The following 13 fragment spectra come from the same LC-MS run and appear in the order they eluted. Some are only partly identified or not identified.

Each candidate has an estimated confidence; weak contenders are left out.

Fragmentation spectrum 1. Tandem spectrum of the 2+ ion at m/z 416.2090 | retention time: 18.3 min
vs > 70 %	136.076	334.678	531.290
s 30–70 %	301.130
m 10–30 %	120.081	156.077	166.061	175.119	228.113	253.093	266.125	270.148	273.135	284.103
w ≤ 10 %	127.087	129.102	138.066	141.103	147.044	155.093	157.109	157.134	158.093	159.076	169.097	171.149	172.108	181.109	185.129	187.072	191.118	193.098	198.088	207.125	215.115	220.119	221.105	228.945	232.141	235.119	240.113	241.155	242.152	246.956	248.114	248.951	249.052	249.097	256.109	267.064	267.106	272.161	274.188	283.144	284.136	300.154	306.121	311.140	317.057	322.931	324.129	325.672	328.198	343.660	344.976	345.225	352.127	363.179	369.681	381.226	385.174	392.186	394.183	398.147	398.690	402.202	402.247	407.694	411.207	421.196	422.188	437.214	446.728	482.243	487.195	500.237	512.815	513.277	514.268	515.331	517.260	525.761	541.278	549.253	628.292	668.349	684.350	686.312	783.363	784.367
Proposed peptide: YHDAIGR, 0.65; else another sequence or form, 0.35
Assignments:
ion	m/z
Imm-Y	136.076
y1-H2O	157.109
int. AI-CO	157.134
y1-NH3	158.093
int. DA-CO	159.076
y1	175.119
int. AI	185.129
int. DA	187.072
y2-NH3	215.115
y2	232.141
int. AIG	242.152
int. HD	253.093
a2	273.135
int. DAI	300.154
b2	301.130
int. HDA	324.129
y6-H2O(2+)	325.672
y3-NH3	328.198
y6(2+)	334.678
y3	345.225
b3-H2O	398.147
precursor-NH3(2+)	407.694
int. HDAI	437.214
b4	487.195
y5-H2O	513.277
y5	531.290
y6	668.349

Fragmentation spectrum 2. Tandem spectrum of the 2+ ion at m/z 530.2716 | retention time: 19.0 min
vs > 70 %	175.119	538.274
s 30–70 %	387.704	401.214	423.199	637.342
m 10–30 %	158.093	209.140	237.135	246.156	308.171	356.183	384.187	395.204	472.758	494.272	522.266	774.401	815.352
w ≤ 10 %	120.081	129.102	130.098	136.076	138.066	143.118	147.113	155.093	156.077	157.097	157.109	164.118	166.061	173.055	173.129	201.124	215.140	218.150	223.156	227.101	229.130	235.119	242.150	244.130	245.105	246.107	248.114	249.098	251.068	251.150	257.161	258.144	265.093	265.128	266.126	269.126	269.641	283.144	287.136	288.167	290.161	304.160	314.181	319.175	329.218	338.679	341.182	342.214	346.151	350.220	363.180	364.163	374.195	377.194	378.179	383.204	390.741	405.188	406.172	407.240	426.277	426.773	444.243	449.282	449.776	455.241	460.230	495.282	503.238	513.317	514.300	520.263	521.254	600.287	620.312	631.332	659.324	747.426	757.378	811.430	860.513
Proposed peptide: DGLHVHPER, 0.99
Monoisotopic mass: 1058.5257 Da
Assignments:
ion	m/z
y1-H2O	157.109
y1-NH3	158.093
b2	173.055
y1	175.119
int. HV-CO	209.140
int. LH-CO	223.156
int. PE	227.101
int. HP	235.119
int. HV	237.135
int. LH	251.150
a3	258.144
y4(2+)	269.641
y2-NH3	287.136
y2	304.160
int. GLH	308.171
y5(2+)	319.175
int. HPE-H2O	346.151
int. LHV	350.220
int. HPE	364.163
int. HVH	374.195
y3-H2O	383.204
y3-NH3	384.187
y6(2+)	387.704
a4	395.204
y3	401.214
b4-H2O	405.188
int. GLHV	407.240
b4	423.199
y7(2+)	444.243
y8(2+)	472.758
a5	494.272
y4-H2O	520.263
b5	522.266
y4	538.274
y5-NH3	620.312
a6	631.332
y5	637.342
b6	659.324
y6-NH3	757.378
y6	774.401

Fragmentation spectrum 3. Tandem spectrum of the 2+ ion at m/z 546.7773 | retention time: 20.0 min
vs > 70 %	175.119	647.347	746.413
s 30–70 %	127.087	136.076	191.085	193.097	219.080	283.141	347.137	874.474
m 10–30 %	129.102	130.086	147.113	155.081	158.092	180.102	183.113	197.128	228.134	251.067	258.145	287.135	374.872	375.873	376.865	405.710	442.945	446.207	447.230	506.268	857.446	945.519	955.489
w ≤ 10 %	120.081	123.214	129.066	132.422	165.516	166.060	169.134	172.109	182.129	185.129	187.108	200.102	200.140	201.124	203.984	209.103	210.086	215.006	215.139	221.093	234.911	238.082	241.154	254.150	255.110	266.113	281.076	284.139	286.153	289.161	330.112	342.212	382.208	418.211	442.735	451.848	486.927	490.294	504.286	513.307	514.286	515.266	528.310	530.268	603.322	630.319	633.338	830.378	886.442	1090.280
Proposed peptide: M[Oxidation]AQVVTGTNR, 0.98
Monoisotopic mass: 1091.5393 Da
Assignments:
ion	m/z
b2-CH4SO	155.081
y1-NH3	158.092
int. AQ-CO	172.109
y1	175.119
int. VT-H2O	183.113
a2	191.085
int. AQ	200.102
int. QV-CO	200.140
int. VT	201.124
b2	219.080
int. QV	228.134
int. VTG	258.145
b3-CH4SO	283.141
y2	289.161
b3-NH3	330.112
b3	347.137
b4-CH4SO	382.208
a4	418.211
b4	446.207
y4	447.230
y5-H2O	530.268
y6-NH3	630.319
y6	647.347
y7	746.413
y8-NH3	857.446
y8	874.474
y9	945.519

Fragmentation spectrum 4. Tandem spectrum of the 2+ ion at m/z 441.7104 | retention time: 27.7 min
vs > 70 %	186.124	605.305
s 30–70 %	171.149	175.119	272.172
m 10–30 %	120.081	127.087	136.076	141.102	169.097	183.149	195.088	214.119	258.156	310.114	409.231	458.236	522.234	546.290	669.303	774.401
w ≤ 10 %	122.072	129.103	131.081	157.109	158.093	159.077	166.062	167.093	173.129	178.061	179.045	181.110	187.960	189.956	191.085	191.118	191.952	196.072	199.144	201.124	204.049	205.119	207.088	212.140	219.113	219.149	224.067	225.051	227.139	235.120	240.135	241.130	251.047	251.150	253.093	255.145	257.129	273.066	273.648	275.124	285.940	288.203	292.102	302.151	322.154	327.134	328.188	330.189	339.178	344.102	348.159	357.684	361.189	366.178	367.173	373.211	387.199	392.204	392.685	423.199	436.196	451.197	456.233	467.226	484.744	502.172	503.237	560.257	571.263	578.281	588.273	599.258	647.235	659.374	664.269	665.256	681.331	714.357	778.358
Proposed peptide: NVFAEM[Oxidation]R, 0.65; else another sequence or form, 0.35
Assignments:
ion	m/z
Imm-F	120.081
y1-H2O	157.109
y1-NH3	158.093
y1	175.119
a2	186.124
b2	214.119
y2-CH4SO	258.156
y2	322.154
b3	361.189
y3-CH4SO	387.199
y3	451.197
y4-CH4SO	458.236
y4	522.234
y5-CH4SO	605.305
y5	669.303

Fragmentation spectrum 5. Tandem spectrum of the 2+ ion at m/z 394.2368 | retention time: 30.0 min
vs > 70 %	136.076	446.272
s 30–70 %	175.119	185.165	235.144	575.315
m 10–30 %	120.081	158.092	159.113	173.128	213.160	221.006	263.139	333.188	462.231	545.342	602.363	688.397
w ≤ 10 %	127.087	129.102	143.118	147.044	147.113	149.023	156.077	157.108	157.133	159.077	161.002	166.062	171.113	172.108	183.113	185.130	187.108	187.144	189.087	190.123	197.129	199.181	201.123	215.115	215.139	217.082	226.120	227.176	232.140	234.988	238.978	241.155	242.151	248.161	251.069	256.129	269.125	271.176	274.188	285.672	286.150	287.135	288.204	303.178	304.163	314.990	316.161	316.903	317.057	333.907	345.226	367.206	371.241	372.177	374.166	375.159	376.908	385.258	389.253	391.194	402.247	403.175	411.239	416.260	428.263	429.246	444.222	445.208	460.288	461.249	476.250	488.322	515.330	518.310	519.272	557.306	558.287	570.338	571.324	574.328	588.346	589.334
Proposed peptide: VLEGTLR, 0.98
Monoisotopic mass: 786.4600 Da
Assignments:
ion	m/z
y1-H2O	157.108
y1-NH3	158.092
y1	175.119
a2	185.165
b2	213.160
y2-NH3	271.176
y2	288.204
y3-H2O	371.241
y3	389.253
y4-H2O	428.263
y4-NH3	429.246
y4	446.272
y5-H2O	557.306
y5-NH3	558.287
y5	575.315
y6	688.397

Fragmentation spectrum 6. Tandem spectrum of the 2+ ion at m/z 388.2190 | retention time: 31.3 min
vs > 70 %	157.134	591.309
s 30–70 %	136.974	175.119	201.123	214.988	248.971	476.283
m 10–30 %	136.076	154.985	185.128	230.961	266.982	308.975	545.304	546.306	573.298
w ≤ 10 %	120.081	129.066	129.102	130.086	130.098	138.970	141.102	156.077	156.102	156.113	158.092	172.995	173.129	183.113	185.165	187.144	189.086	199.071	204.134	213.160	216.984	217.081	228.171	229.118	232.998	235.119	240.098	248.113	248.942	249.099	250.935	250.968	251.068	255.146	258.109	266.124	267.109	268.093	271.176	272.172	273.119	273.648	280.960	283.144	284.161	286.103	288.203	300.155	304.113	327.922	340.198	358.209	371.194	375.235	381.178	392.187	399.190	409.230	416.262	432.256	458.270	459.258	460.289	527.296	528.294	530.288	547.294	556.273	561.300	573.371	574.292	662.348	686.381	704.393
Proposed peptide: ALDTSLR, 0.95
Monoisotopic mass: 774.4236 Da
Assignments:
ion	m/z
a2	157.134
y1-NH3	158.092
int. SL-CO	173.129
y1	175.119
int. SL-H2O	183.113
b2	185.128
int. TS	189.086
int. DT-H2O	199.071
int. SL	201.123
int. DT	217.081
int. LD	229.118
y2-NH3	271.176
int. DTS-H2O	286.103
y2	288.203
b3	300.155
int. DTS	304.113
y3-NH3	358.209
y3	375.235
y4-H2O	458.270
y4-NH3	459.258
y4	476.283
y5-H2O	573.298
y5	591.309
y6-H2O	686.381
y6	704.393

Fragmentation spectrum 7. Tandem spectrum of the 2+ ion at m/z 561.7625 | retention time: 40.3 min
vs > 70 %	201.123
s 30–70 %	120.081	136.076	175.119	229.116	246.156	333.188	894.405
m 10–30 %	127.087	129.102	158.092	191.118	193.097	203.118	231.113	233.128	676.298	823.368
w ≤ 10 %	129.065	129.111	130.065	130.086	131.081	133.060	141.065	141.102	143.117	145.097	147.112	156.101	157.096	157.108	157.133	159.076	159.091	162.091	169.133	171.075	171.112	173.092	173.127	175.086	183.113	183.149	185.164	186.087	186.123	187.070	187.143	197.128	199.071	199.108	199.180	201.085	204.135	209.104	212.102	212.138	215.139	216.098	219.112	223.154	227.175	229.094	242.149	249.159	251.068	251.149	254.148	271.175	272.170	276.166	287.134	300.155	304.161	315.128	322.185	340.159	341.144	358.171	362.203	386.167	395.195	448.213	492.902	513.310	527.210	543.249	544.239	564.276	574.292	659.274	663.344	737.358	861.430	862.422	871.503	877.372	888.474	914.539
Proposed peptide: DIAFNNDGTR, 0.95
Monoisotopic mass: 1121.5102 Da
Assignments:
ion	m/z
Imm-F	120.081
int. GT-CO	131.081
int. GT-H2O	141.065
y1-H2O	157.108
y1-NH3	158.092
int. GT	159.076
y1	175.119
int. AF-CO	191.118
a2	201.123
int. AF	219.112
int. NN	229.094
b2	229.116
y2	276.166
b3	300.155
y3	333.188
y4	448.213
b5-H2O	543.249
b5-NH3	544.239
y6-NH3	659.274
y6	676.298
y7	823.368
y8-NH3	877.372
y8	894.405

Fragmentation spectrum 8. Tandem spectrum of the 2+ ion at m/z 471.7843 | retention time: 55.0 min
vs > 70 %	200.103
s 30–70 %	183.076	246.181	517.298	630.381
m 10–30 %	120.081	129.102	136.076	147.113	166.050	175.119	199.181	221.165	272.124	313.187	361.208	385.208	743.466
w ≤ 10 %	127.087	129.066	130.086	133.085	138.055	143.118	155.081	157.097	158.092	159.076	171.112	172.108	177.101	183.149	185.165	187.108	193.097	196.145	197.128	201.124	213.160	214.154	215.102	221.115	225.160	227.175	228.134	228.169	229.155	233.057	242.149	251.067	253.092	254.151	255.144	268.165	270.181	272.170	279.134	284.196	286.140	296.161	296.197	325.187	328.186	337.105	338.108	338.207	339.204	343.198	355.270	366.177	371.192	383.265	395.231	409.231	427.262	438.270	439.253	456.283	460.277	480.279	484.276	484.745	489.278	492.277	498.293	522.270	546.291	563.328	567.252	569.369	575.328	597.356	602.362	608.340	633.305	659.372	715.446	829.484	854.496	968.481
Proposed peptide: AQILGVDVK, 0.99
Monoisotopic mass: 941.5546 Da
Assignments:
ion	m/z
y1-H2O	129.102
y1-NH3	130.086
int. LG-CO	143.118
y1	147.113
int. GV	157.097
int. LG	171.112
a2	172.108
b2-NH3	183.076
int. VD-CO	187.108
int. IL-CO	199.181
b2	200.103
int. QI-CO	214.154
int. VD	215.102
int. IL	227.175
y2-H2O	228.169
y2-NH3	229.155
int. QI	242.149
y2	246.181
int. LGV	270.181
int. GVD	272.124
int. ILG	284.196
b3-NH3	296.161
b3	313.187
y3-H2O	343.198
y3	361.208
int. GVDV	371.192
int. ILGV	383.265
int. LGVD	385.208
y8-H2O(2+)	427.262
y4	460.277
y5	517.298
y6	630.381
y7	743.466
y8-NH3	854.496

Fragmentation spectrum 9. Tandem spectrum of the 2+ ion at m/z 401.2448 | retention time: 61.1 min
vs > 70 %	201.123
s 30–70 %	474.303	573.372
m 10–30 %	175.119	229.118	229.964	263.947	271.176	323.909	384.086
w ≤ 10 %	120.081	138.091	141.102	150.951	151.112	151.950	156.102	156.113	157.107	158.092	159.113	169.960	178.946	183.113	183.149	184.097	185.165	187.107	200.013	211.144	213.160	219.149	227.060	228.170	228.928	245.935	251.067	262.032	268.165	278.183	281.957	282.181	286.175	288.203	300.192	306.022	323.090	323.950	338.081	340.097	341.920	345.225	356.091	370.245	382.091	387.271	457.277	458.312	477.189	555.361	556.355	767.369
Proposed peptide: DIVSVLR, 0.90
Monoisotopic mass: 800.4756 Da
Assignments:
ion	m/z
y1-H2O	157.107
y1-NH3	158.092
int. VS-CO	159.113
y1	175.119
int. IV-CO	185.165
int. VS	187.107
a2	201.123
int. IV	213.160
b2	229.118
int. VSV-H2O	268.165
y2-NH3	271.176
y5-H2O(2+)	278.183
int. VSV	286.175
y2	288.203
a3	300.192
y3-NH3	370.245
y3	387.271
y4-NH3	457.277
y4	474.303
y5-H2O	555.361
y5	573.372

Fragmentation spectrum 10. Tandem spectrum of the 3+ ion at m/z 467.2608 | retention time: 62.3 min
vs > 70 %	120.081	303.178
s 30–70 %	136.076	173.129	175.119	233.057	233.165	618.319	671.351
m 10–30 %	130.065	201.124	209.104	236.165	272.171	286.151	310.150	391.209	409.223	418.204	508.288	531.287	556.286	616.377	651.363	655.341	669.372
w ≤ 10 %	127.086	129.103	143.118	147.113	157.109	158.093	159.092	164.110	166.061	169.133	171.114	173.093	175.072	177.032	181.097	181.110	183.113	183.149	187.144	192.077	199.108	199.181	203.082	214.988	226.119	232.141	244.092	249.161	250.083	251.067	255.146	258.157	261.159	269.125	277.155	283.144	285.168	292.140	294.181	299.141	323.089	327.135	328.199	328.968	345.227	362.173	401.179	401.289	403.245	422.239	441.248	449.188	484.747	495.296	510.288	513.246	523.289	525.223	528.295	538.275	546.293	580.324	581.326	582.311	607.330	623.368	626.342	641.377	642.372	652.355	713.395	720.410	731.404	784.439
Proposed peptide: AHTVFLLSLDQR, 0.99
Monoisotopic mass: 1398.7619 Da
Assignments:
ion	m/z
Imm-F	120.081
y1-H2O	157.109
y1-NH3	158.093
int. TV-CO	173.129
y1	175.119
a2	181.110
int. TV-H2O	183.113
int. TV	201.124
b2	209.104
int. DQ	244.092
y2-H2O	285.168
y2-NH3	286.151
b3-H2O	292.140
y2	303.178
b3	310.150
b4-H2O	391.209
y3-NH3	401.179
b4	409.223
y3	418.204
a5	528.295
y4	531.287
b5-H2O	538.275
b5	556.286
y5	618.319
a6	641.377
b6-H2O	651.363
b6	669.372
y6-H2O	713.395
y6	731.404
Probable co-eluting peptide: FLYYLGR (2+, m/z 466.26): y2 232.141, b2 261.159, y3 345.227, y4 508.288, y5 671.351, y6 784.439

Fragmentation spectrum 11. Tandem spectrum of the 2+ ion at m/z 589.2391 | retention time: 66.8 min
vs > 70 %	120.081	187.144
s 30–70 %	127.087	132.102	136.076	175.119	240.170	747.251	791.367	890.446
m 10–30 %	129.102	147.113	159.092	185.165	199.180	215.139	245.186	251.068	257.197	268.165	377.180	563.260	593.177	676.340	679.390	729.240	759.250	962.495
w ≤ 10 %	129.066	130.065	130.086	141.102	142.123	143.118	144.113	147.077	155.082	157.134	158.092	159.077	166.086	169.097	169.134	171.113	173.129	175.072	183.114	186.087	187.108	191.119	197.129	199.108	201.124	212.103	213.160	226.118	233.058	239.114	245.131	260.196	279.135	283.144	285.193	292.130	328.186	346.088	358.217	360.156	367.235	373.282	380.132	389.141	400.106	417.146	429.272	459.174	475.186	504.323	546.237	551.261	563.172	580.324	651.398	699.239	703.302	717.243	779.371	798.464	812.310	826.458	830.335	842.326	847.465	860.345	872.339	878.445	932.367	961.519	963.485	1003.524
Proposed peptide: none found

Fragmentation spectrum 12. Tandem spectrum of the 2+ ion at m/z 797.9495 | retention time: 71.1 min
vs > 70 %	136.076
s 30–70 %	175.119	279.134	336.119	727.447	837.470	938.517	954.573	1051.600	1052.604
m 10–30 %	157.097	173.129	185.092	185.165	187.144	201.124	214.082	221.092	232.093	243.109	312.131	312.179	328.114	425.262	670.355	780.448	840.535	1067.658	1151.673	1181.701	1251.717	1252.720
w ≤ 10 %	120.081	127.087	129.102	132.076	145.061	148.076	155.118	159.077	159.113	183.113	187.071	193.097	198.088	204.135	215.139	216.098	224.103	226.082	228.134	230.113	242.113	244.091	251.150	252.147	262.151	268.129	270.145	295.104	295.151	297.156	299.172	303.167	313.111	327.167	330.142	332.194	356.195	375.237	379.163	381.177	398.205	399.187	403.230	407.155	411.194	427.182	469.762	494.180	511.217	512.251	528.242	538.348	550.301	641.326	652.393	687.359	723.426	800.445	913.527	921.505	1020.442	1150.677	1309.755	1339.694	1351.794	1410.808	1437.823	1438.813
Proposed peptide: SPTQNINLPAALLSR, 0.99
Monoisotopic mass: 1593.8839 Da
Assignments:
ion	m/z
a2	157.097
y1	175.119
b2	185.092
y2	262.151
b3-H2O	268.129
y3	375.237
b5-NH3	511.217
b5	528.242
b6	641.326
y7	727.447
y8	840.535
y9	954.573
y10	1067.658
y11	1181.701
y12	1309.755
y13	1410.808

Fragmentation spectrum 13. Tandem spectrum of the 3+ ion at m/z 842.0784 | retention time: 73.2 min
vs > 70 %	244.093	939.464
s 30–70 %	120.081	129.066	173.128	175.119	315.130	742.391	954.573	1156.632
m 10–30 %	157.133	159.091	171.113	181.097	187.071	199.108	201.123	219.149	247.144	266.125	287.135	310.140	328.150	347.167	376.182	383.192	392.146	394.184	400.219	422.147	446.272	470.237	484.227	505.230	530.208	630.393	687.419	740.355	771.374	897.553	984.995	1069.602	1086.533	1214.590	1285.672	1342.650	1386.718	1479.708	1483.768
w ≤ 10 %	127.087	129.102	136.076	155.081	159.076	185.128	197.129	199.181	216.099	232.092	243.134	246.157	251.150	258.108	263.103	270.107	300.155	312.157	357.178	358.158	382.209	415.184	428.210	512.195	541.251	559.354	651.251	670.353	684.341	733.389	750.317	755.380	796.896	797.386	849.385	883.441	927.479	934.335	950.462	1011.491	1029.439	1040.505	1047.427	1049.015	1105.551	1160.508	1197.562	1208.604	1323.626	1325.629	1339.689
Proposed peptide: GADALEDFLIHQQFPASSIHGDR, 0.99
Monoisotopic mass: 2523.2142 Da
Assignments:
ion	m/z
Imm-F	120.081
b2	129.066
y1	175.119
a3	216.099
b3	244.093
int. ADA	258.108
a4	287.135
int. DAL	300.155
b4	315.130
y3	347.167
int. LED	358.158
int. EDF	392.146
int. HQQ	394.184
a5	400.219
b5	428.210
y9(2+)	470.237
y4	484.227
int. LEDF	505.230
int. HQQF	541.251
y6	684.341
y13(2+)	740.355
y7	771.374
y14(2+)	796.896
y9	939.464
y18-NH3(2+)	1040.505
y18(2+)	1049.015
y10	1086.533
y19(2+)	1105.551
y11-NH3	1197.562
y11	1214.590
y12-NH3	1325.629
y12	1342.650
y13	1479.708

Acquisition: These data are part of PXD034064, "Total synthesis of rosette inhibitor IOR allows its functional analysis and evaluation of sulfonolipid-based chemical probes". The study examines the function and protein binding partners of the bacterial sulfonolipid IOR-1A, an inhibitor of rosette formation in the choanoflagellate Salpingoeca rosetta. Synthetic photoaffinity IOR probes were applied to live cells or lysates of S. rosetta and of the bacteria Algoriphagus machipongonensis and Echinicola pacifica. After UV crosslinking, probe-bound proteins were enriched and identified by chemical proteomics. Photoaffinity probe (7.5 µM) labelling with UV crosslinking, then click chemistry to biotin-TAMRA. Streptavidin enrichment with on-bead trypsin/Lys-C digestion, or in-gel digestion. Nano-LC on a 50 cm C18 column, DDA on Q Exactive Plus/HF. The proteins underwent trypsin digestion.